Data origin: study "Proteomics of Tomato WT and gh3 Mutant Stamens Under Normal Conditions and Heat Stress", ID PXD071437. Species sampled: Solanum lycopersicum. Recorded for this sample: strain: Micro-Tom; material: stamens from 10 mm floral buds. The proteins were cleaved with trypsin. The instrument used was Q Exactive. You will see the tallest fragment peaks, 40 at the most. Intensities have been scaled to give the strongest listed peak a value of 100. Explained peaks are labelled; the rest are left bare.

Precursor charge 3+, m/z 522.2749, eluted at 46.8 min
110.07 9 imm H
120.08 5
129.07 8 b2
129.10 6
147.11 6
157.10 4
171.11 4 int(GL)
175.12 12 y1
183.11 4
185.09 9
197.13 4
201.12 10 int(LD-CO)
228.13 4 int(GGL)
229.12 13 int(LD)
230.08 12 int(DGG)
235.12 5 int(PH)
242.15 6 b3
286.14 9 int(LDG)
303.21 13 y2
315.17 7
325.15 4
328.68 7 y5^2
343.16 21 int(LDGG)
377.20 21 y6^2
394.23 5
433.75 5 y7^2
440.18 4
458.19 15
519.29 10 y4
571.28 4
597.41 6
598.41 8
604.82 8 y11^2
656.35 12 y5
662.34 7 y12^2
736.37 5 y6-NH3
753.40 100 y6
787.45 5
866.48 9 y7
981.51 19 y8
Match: GALDGGLDIPHSEKR, 65%; or GALDGGIDIPHSEKR, 35%